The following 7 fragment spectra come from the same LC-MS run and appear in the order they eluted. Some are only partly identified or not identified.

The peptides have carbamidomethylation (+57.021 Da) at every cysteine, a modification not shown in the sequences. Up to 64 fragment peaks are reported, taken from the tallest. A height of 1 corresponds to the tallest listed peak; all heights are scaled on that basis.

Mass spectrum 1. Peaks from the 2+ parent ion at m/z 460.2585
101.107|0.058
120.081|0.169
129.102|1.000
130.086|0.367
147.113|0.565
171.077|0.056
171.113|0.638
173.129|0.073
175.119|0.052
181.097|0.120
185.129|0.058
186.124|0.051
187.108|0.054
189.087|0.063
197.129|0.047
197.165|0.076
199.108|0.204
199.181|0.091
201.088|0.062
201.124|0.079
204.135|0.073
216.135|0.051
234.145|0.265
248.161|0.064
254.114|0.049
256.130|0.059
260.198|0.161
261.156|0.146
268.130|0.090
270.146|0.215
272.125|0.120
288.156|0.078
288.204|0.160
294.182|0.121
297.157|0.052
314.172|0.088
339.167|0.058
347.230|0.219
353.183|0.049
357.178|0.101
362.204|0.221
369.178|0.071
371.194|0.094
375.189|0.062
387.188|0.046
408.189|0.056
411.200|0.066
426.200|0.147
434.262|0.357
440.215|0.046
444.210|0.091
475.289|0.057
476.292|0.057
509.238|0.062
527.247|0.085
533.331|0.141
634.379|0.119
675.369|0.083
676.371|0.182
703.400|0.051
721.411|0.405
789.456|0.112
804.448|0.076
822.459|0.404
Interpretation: PTSTVSSIK
Match probability: 99%
Alternative assignments: none
Matched intensity: 63%; Bonds covered: 8 of 8; Protein's organism: Fusobacterium nucleatum; Peptide ends: one end was not made by the enzyme
Peak identities:
101.107|0.058 (imm K)
120.081|0.169 (unassigned)
129.102|1.000 (y1-18)
130.086|0.367 (y1-17)
147.113|0.565 (y1)
171.077|0.056 (internal TS-18)
171.113|0.638 (a2)
173.129|0.073 (internal TV-28)
175.119|0.052 (unassigned)
181.097|0.120 (b2-18)
185.129|0.058 (unassigned)
186.124|0.051 (unassigned)
187.108|0.054 (internal VS)
189.087|0.063 (internal TS)
197.129|0.047 (unassigned)
197.165|0.076 (unassigned)
199.108|0.204 (b2)
199.181|0.091 (unassigned)
201.088|0.062 (unassigned)
201.124|0.079 (internal TV)
204.135|0.073 (unassigned)
216.135|0.051 (unassigned)
234.145|0.265 (unassigned)
248.161|0.064 (unassigned)
254.114|0.049 (unassigned)
256.130|0.059 (unassigned)
260.198|0.161 (y2)
261.156|0.146 (unassigned)
268.130|0.090 (b3-18)
270.146|0.215 (internal STV-18)
272.125|0.120 (unassigned)
288.156|0.078 (internal STV)
288.204|0.160 (unassigned)
294.182|0.121 (unassigned)
297.157|0.052 (unassigned)
314.172|0.088 (unassigned)
339.167|0.058 (unassigned)
347.230|0.219 (y3)
353.183|0.049 (unassigned)
357.178|0.101 (unassigned)
362.204|0.221 (unassigned)
369.178|0.071 (b4-18)
371.194|0.094 (unassigned)
375.189|0.062 (internal STVS)
387.188|0.046 (b4)
408.189|0.056 (unassigned)
411.200|0.066 (unassigned)
426.200|0.147 (unassigned)
434.262|0.357 (y4)
440.215|0.046 (unassigned)
444.210|0.091 (unassigned)
475.289|0.057 (unassigned)
476.292|0.057 (unassigned)
509.238|0.062 (unassigned)
527.247|0.085 (unassigned)
533.331|0.141 (y5)
634.379|0.119 (y6)
675.369|0.083 (unassigned)
676.371|0.182 (unassigned)
703.400|0.051 (y7-18)
721.411|0.405 (y7)
789.456|0.112 (unassigned)
804.448|0.076 (y8-18)
822.459|0.404 (y8)

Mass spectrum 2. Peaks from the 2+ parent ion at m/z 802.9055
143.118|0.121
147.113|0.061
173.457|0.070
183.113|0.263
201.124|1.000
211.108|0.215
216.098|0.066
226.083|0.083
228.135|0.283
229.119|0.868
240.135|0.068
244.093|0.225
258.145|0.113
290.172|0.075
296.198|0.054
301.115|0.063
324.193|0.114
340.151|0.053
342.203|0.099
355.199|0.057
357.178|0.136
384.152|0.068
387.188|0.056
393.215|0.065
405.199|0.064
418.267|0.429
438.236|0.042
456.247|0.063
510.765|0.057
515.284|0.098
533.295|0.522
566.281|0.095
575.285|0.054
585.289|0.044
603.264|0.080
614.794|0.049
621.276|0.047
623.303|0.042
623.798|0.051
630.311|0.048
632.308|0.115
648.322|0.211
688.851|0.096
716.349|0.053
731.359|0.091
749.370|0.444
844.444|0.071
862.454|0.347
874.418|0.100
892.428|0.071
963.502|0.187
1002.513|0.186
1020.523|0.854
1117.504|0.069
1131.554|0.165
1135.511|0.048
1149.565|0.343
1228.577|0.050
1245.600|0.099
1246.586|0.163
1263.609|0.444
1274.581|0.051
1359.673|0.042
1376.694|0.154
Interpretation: EVINEGTLTDDK[Methyl]EK
Match probability: 60%
Alternative assignments: EVINEGTLTDDKEK[Methyl] (15%); EVINEGTLTDDKE[Methyl]K (10%)
Localization is not certain.
Protein's organism: Fusobacterium nucleatum
Peak identities (first sequence):
143.118|0.121 (unassigned)
147.113|0.061 (y1)
173.457|0.070 (unassigned)
183.113|0.263 (unassigned)
201.124|1.000 (a2)
211.108|0.215 (b2-18)
216.098|0.066 (internal NE-28)
226.083|0.083 (internal NE-18)
228.135|0.283 (internal IN)
229.119|0.868 (b2)
240.135|0.068 (unassigned)
244.093|0.225 (internal NE)
258.145|0.113 (y2-18)
290.172|0.075 (unassigned)
296.198|0.054 (unassigned)
301.115|0.063 (internal NEG)
324.193|0.114 (b3-18)
340.151|0.053 (unassigned)
342.203|0.099 (b3)
355.199|0.057 (unassigned)
357.178|0.136 (internal INE)
384.152|0.068 (unassigned)
387.188|0.056 (internal DK[Methyl]E)
393.215|0.065 (unassigned)
405.199|0.064 (unassigned)
418.267|0.429 (y3)
438.236|0.042 (b4-18)
456.247|0.063 (b4)
510.765|0.057 (y9(2+))
515.284|0.098 (y4-18)
533.295|0.522 (y4)
566.281|0.095 (y10-18(2+))
575.285|0.054 (y10(2+))
585.289|0.044 (b5)
603.264|0.080 (unassigned)
614.794|0.049 (unassigned)
621.276|0.047 (unassigned)
623.303|0.042 (y11-18(2+))
623.798|0.051 (y11-17(2+))
630.311|0.048 (y5-18)
632.308|0.115 (y11(2+))
648.322|0.211 (y5)
688.851|0.096 (y12(2+))
716.349|0.053 (unassigned)
731.359|0.091 (y6-18)
749.370|0.444 (y6)
844.444|0.071 (y7-18)
862.454|0.347 (y7)
874.418|0.100 (unassigned)
892.428|0.071 (unassigned)
963.502|0.187 (y8)
1002.513|0.186 (y9-18)
1020.523|0.854 (y9)
1117.504|0.069 (unassigned)
1131.554|0.165 (y10-18)
1135.511|0.048 (unassigned)
1149.565|0.343 (y10)
1228.577|0.050 (unassigned)
1245.600|0.099 (y11-18)
1246.586|0.163 (y11-17)
1263.609|0.444 (y11)
1274.581|0.051 (unassigned)
1359.673|0.042 (y12-17)
1376.694|0.154 (y12)

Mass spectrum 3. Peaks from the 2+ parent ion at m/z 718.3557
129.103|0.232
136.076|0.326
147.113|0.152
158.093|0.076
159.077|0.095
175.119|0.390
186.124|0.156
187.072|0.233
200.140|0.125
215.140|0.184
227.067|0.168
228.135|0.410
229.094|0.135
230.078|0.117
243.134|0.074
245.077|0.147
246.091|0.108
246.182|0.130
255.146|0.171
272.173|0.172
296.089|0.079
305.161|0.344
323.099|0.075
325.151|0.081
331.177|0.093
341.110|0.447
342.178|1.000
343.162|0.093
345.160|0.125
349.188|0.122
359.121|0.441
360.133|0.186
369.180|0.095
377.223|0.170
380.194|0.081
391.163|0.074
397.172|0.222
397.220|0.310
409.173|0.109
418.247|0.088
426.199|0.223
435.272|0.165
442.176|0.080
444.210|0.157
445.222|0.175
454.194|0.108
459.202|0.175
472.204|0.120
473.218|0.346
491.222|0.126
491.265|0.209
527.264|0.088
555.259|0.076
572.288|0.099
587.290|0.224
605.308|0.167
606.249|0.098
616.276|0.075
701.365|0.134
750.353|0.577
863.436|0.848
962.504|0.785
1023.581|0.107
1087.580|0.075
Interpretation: EDNIVIYSNNPR selected as M+2
Match probability: 99%
Alternative assignments: none
Matched intensity: 40%; Bonds covered: 8 of 11; Protein's organism: Fusobacterium nucleatum
Peak identities:
129.103|0.232 (unassigned)
136.076|0.326 (imm Y)
147.113|0.152 (unassigned)
158.093|0.076 (y1-17)
159.077|0.095 (unassigned)
175.119|0.390 (y1)
186.124|0.156 (unassigned)
187.072|0.233 (unassigned)
200.140|0.125 (unassigned)
215.140|0.184 (unassigned)
227.067|0.168 (b2-18)
228.135|0.410 (unassigned)
229.094|0.135 (unassigned)
230.078|0.117 (unassigned)
243.134|0.074 (unassigned)
245.077|0.147 (b2)
246.091|0.108 (unassigned)
246.182|0.130 (unassigned)
255.146|0.171 (y2-17)
272.173|0.172 (y2)
296.089|0.079 (unassigned)
305.161|0.344 (unassigned)
323.099|0.075 (unassigned)
325.151|0.081 (unassigned)
331.177|0.093 (unassigned)
341.110|0.447 (b3-18)
342.178|1.000 (unassigned)
343.162|0.093 (internal DNI)
345.160|0.125 (unassigned)
349.188|0.122 (unassigned)
359.121|0.441 (b3)
360.133|0.186 (unassigned)
369.180|0.095 (unassigned)
377.223|0.170 (unassigned)
380.194|0.081 (unassigned)
391.163|0.074 (unassigned)
397.172|0.222 (unassigned)
397.220|0.310 (unassigned)
409.173|0.109 (unassigned)
418.247|0.088 (unassigned)
426.199|0.223 (unassigned)
435.272|0.165 (unassigned)
442.176|0.080 (unassigned)
444.210|0.157 (a4)
445.222|0.175 (unassigned)
454.194|0.108 (b4-18)
459.202|0.175 (unassigned)
472.204|0.120 (b4)
473.218|0.346 (unassigned)
491.222|0.126 (unassigned)
491.265|0.209 (unassigned)
527.264|0.088 (unassigned)
555.259|0.076 (unassigned)
572.288|0.099 (unassigned)
587.290|0.224 (y5)
605.308|0.167 (unassigned)
606.249|0.098 (unassigned)
616.276|0.075 (unassigned)
701.365|0.134 (unassigned)
750.353|0.577 (y6)
863.436|0.848 (y7)
962.504|0.785 (y8)
1023.581|0.107 (unassigned)
1087.580|0.075 (unassigned)

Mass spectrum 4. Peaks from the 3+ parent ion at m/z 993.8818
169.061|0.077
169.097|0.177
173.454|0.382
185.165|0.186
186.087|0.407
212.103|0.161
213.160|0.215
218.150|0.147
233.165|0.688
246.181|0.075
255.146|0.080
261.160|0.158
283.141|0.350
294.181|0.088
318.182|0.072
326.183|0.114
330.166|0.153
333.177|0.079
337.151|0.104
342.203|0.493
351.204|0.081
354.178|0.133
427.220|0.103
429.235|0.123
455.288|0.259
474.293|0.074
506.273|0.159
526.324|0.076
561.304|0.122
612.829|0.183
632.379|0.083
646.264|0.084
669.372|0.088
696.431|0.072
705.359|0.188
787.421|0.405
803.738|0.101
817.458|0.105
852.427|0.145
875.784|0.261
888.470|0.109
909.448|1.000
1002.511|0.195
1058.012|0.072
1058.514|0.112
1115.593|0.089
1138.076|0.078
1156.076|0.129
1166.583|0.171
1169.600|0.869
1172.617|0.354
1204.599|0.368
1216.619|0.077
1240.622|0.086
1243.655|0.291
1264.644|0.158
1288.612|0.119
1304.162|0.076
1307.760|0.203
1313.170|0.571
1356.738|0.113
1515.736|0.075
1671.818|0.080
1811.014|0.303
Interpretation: HFFNPAPVMKLVEIIAGLNTPTDIVDK
Match probability: 90%
Alternative assignments: none
Matched intensity: 34%; Bonds covered: 9 of 26; Protein's organism: Fusobacterium nucleatum; Peptide ends: one end was not made by the enzyme
Peak identities:
169.061|0.077 (unassigned)
169.097|0.177 (unassigned)
173.454|0.382 (unassigned)
185.165|0.186 (unassigned)
186.087|0.407 (unassigned)
212.103|0.161 (unassigned)
213.160|0.215 (unassigned)
218.150|0.147 (unassigned)
233.165|0.688 (unassigned)
246.181|0.075 (unassigned)
255.146|0.080 (unassigned)
261.160|0.158 (unassigned)
283.141|0.350 (internal NPA)
294.181|0.088 (unassigned)
318.182|0.072 (unassigned)
326.183|0.114 (unassigned)
330.166|0.153 (internal TDI)
333.177|0.079 (unassigned)
337.151|0.104 (unassigned)
342.203|0.493 (internal LVE)
351.204|0.081 (unassigned)
354.178|0.133 (unassigned)
427.220|0.103 (internal PTDI)
429.235|0.123 (internal TDIV)
455.288|0.259 (internal LVEI)
474.293|0.074 (y4)
506.273|0.159 (unassigned)
526.324|0.076 (unassigned)
561.304|0.122 (unassigned)
612.829|0.183 (unassigned)
632.379|0.083 (unassigned)
646.264|0.084 (unassigned)
669.372|0.088 (unassigned)
696.431|0.072 (unassigned)
705.359|0.188 (unassigned)
787.421|0.405 (y7)
803.738|0.101 (unassigned)
817.458|0.105 (unassigned)
852.427|0.145 (unassigned)
875.784|0.261 (unassigned)
888.470|0.109 (y8)
909.448|1.000 (unassigned)
1002.511|0.195 (y9)
1058.012|0.072 (unassigned)
1058.514|0.112 (unassigned)
1115.593|0.089 (y10)
1138.076|0.078 (unassigned)
1156.076|0.129 (unassigned)
1166.583|0.171 (unassigned)
1169.600|0.869 (b10)
1172.617|0.354 (y11)
1204.599|0.368 (unassigned)
1216.619|0.077 (unassigned)
1240.622|0.086 (unassigned)
1243.655|0.291 (y12)
1264.644|0.158 (unassigned)
1288.612|0.119 (unassigned)
1304.162|0.076 (unassigned)
1307.760|0.203 (unassigned)
1313.170|0.571 (unassigned)
1356.738|0.113 (y13)
1515.736|0.075 (unassigned)
1671.818|0.080 (unassigned)
1811.014|0.303 (y17)

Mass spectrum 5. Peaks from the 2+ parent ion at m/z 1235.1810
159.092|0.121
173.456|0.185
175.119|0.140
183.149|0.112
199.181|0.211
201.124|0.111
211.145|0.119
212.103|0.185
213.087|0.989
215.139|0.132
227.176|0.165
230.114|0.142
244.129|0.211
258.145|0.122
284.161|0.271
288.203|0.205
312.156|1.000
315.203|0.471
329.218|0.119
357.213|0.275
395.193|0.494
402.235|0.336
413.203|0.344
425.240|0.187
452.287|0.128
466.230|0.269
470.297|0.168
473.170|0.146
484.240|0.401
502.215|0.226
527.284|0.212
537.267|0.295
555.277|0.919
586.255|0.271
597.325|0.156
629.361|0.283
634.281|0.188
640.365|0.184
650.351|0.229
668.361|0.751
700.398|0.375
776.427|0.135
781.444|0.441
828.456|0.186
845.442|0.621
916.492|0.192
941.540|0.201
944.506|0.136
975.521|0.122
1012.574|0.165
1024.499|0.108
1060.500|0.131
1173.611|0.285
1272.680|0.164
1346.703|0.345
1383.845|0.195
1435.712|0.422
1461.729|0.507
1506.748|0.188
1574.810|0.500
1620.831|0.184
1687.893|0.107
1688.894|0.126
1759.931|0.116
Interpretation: ILPDVTAAIIN[Deamidated]GNYALQANLSPAK selected as M+1
Match probability: 90%
Alternative assignments: none
Matched intensity: 45%; Bonds covered: 12 of 23; Protein's organism: Fusobacterium nucleatum
Peak identities:
159.092|0.121 (unassigned)
173.456|0.185 (unassigned)
175.119|0.140 (unassigned)
183.149|0.112 (unassigned)
199.181|0.211 (a2)
201.124|0.111 (y2-17)
211.145|0.119 (unassigned)
212.103|0.185 (unassigned)
213.087|0.989 (unassigned)
215.139|0.132 (unassigned)
227.176|0.165 (b2)
230.114|0.142 (unassigned)
244.129|0.211 (internal TAA)
258.145|0.122 (unassigned)
284.161|0.271 (unassigned)
288.203|0.205 (unassigned)
312.156|1.000 (internal PDV)
315.203|0.471 (y3)
329.218|0.119 (unassigned)
357.213|0.275 (internal TAAI)
395.193|0.494 (unassigned)
402.235|0.336 (y4)
413.203|0.344 (internal PDVT)
425.240|0.187 (internal LPDV)
452.287|0.128 (unassigned)
466.230|0.269 (unassigned)
470.297|0.168 (unassigned)
473.170|0.146 (unassigned)
484.240|0.401 (internal PDVTA)
502.215|0.226 (unassigned)
527.284|0.212 (unassigned)
537.267|0.295 (unassigned)
555.277|0.919 (internal PDVTAA)
586.255|0.271 (unassigned)
597.325|0.156 (unassigned)
629.361|0.283 (y6)
634.281|0.188 (unassigned)
640.365|0.184 (unassigned)
650.351|0.229 (unassigned)
668.361|0.751 (unassigned)
700.398|0.375 (y7)
776.427|0.135 (unassigned)
781.444|0.441 (b8)
828.456|0.186 (y8)
845.442|0.621 (unassigned)
916.492|0.192 (unassigned)
941.540|0.201 (y9)
944.506|0.136 (unassigned)
975.521|0.122 (unassigned)
1012.574|0.165 (y10)
1024.499|0.108 (unassigned)
1060.500|0.131 (unassigned)
1173.611|0.285 (unassigned)
1272.680|0.164 (unassigned)
1346.703|0.345 (y13)
1383.845|0.195 (unassigned)
1435.712|0.422 (unassigned)
1461.729|0.507 (y14)
1506.748|0.188 (unassigned)
1574.810|0.500 (y15)
1620.831|0.184 (unassigned)
1687.893|0.107 (y16)
1688.894|0.126 (y16 M+1)
1759.931|0.116 (unassigned)

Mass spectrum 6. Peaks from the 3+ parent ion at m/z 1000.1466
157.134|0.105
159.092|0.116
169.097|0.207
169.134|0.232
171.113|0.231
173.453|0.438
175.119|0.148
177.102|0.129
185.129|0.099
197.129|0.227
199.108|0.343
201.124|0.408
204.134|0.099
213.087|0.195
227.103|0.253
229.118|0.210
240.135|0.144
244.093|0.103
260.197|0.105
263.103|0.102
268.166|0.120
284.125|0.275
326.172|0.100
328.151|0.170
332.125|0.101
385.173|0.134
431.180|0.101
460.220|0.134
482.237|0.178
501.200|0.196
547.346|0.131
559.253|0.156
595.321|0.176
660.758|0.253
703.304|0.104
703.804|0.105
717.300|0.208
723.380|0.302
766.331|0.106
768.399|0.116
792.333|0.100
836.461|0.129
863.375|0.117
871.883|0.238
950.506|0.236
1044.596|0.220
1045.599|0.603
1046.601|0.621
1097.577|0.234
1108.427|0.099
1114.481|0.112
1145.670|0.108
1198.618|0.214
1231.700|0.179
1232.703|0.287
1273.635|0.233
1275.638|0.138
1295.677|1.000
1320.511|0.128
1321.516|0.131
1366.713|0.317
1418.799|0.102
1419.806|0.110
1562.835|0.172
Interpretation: AIYSYQNGDSYIFSNPETWEEIELK selected as M+2
Match probability: 25%
Alternative assignments: AIYSYQN[Deamidated]GDSYIFSNPETWEEIELK selected as M+1 (10%)
A deamidated peptide is hard to tell from a heavier isotope of the unmodified one.
Peak identities (first sequence):
157.134|0.105 (a2)
159.092|0.116 (imm W)
169.097|0.207 (unassigned)
169.134|0.232 (unassigned)
171.113|0.231 (unassigned)
173.453|0.438 (unassigned)
175.119|0.148 (unassigned)
177.102|0.129 (unassigned)
185.129|0.099 (b2)
197.129|0.227 (unassigned)
199.108|0.343 (unassigned)
201.124|0.408 (unassigned)
204.134|0.099 (unassigned)
213.087|0.195 (unassigned)
227.103|0.253 (unassigned)
229.118|0.210 (unassigned)
240.135|0.144 (unassigned)
244.093|0.103 (unassigned)
260.197|0.105 (y2)
263.103|0.102 (unassigned)
268.166|0.120 (unassigned)
284.125|0.275 (unassigned)
326.172|0.100 (unassigned)
328.151|0.170 (unassigned)
332.125|0.101 (unassigned)
385.173|0.134 (unassigned)
431.180|0.101 (unassigned)
460.220|0.134 (unassigned)
482.237|0.178 (unassigned)
501.200|0.196 (unassigned)
547.346|0.131 (unassigned)
559.253|0.156 (unassigned)
595.321|0.176 (unassigned)
660.758|0.253 (unassigned)
703.304|0.104 (unassigned)
703.804|0.105 (unassigned)
717.300|0.208 (unassigned)
723.380|0.302 (unassigned)
766.331|0.106 (unassigned)
768.399|0.116 (unassigned)
792.333|0.100 (unassigned)
836.461|0.129 (unassigned)
863.375|0.117 (unassigned)
871.883|0.238 (unassigned)
950.506|0.236 (unassigned)
1044.596|0.220 (unassigned)
1045.599|0.603 (unassigned)
1046.601|0.621 (unassigned)
1097.577|0.234 (unassigned)
1108.427|0.099 (unassigned)
1114.481|0.112 (unassigned)
1145.670|0.108 (unassigned)
1198.618|0.214 (unassigned)
1231.700|0.179 (unassigned)
1232.703|0.287 (unassigned)
1273.635|0.233 (y10)
1275.638|0.138 (unassigned)
1295.677|1.000 (unassigned)
1320.511|0.128 (unassigned)
1321.516|0.131 (unassigned)
1366.713|0.317 (unassigned)
1418.799|0.102 (unassigned)
1419.806|0.110 (unassigned)
1562.835|0.172 (unassigned)

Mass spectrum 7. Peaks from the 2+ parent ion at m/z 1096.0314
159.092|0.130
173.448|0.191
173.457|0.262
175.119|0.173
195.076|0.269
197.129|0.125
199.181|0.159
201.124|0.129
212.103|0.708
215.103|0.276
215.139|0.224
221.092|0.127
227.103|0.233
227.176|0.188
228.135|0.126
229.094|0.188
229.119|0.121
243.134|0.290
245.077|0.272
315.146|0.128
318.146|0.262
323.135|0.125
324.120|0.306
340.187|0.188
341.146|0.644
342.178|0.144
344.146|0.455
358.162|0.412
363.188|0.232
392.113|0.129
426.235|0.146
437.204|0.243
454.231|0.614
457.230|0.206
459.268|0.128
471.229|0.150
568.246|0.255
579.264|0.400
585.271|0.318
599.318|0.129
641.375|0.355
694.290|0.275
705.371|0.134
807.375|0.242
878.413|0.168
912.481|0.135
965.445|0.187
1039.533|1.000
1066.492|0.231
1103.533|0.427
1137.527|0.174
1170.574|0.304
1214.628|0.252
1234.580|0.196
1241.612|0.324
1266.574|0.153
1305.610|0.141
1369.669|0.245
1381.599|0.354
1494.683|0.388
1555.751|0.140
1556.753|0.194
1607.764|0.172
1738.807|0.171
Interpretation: VDEILWQAMPWDVM[Oxidation]GGVAR selected as M+2
Match probability: 95%
Alternative assignments: none
Matched intensity: 30%; Bonds covered: 10 of 18; Protein's organism: Fusobacterium nucleatum
Peak identities:
159.092|0.130 (imm W)
173.448|0.191 (unassigned)
173.457|0.262 (unassigned)
175.119|0.173 (y1)
195.076|0.269 (unassigned)
197.129|0.125 (unassigned)
199.181|0.159 (unassigned)
201.124|0.129 (unassigned)
212.103|0.708 (unassigned)
215.103|0.276 (b2)
215.139|0.224 (unassigned)
221.092|0.127 (unassigned)
227.103|0.233 (unassigned)
227.176|0.188 (unassigned)
228.135|0.126 (unassigned)
229.094|0.188 (unassigned)
229.119|0.121 (unassigned)
243.134|0.290 (unassigned)
245.077|0.272 (unassigned)
315.146|0.128 (unassigned)
318.146|0.262 (unassigned)
323.135|0.125 (unassigned)
324.120|0.306 (unassigned)
340.187|0.188 (unassigned)
341.146|0.644 (unassigned)
342.178|0.144 (unassigned)
344.146|0.455 (b3)
358.162|0.412 (unassigned)
363.188|0.232 (unassigned)
392.113|0.129 (unassigned)
426.235|0.146 (unassigned)
437.204|0.243 (unassigned)
454.231|0.614 (unassigned)
457.230|0.206 (b4)
459.268|0.128 (y5)
471.229|0.150 (unassigned)
568.246|0.255 (unassigned)
579.264|0.400 (unassigned)
585.271|0.318 (unassigned)
599.318|0.129 (unassigned)
641.375|0.355 (y7-64)
694.290|0.275 (unassigned)
705.371|0.134 (y7)
807.375|0.242 (unassigned)
878.413|0.168 (unassigned)
912.481|0.135 (unassigned)
965.445|0.187 (unassigned)
1039.533|1.000 (y10-64)
1066.492|0.231 (unassigned)
1103.533|0.427 (y10)
1137.527|0.174 (unassigned)
1170.574|0.304 (y11-64)
1214.628|0.252 (unassigned)
1234.580|0.196 (y11)
1241.612|0.324 (y12-64)
1266.574|0.153 (unassigned)
1305.610|0.141 (y12)
1369.669|0.245 (b11)
1381.599|0.354 (unassigned)
1494.683|0.388 (unassigned)
1555.751|0.140 (y14-64)
1556.753|0.194 (y14-64 M+1)
1607.764|0.172 (unassigned)
1738.807|0.171 (unassigned)

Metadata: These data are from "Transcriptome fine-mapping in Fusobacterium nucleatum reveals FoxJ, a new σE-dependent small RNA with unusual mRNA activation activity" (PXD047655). Origin (species): Fusobacterium nucleatum subsp. nucleatum ATCC 23726. The sample: strain: ATCC 23726; material: cells; genome: NZ_CP028109.1. The digesting enzyme was trypsin. Recorded with HCD fragmentation (instrument: Orbitrap Fusion).